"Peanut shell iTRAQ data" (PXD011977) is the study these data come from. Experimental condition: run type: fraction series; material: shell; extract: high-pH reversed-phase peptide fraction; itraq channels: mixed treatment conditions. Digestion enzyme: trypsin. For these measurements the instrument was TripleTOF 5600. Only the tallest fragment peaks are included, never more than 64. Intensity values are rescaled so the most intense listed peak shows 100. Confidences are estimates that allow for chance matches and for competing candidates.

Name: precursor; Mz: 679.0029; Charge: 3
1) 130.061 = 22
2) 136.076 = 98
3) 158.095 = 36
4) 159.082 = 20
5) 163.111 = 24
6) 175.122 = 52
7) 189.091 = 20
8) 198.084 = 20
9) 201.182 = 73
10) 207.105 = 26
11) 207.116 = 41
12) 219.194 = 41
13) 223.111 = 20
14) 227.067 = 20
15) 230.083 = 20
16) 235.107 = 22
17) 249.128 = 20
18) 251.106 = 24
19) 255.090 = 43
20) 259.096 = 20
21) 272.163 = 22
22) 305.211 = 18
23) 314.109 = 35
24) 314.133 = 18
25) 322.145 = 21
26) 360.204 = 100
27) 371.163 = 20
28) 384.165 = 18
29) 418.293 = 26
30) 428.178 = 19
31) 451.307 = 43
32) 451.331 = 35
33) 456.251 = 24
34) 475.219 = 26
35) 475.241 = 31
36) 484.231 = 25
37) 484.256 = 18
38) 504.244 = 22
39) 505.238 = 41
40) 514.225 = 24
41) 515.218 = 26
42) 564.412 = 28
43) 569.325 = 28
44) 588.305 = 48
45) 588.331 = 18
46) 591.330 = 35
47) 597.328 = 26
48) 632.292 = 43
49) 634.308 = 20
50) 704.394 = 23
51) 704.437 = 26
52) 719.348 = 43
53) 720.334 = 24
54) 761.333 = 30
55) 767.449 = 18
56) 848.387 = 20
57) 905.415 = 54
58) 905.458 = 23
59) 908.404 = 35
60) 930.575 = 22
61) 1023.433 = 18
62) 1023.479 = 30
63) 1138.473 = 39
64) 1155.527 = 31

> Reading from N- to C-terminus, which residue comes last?
The residue is arginine (R).

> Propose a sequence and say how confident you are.
LGLPDTGLISYGEMLDQGR
P(correct): 99%

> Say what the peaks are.
136.076 → Imm-Y
158.095 → y1-NH3
175.122 → y1
272.163 → internal TGL
314.133 → internal PDT
360.204 → y3
475.219 → y4
588.305 → y5
597.328 → b6
719.348 → y6
848.387 → y7
905.415 → y8
1138.473 → y10-NH3
1155.527 → y10

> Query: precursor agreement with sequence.
m/z calculated: 679.0103. Resulting error: -11.0 ppm.

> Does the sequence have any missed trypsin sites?
None.

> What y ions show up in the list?
y1, y3, y4, y5, y6, y7, y8 and y10.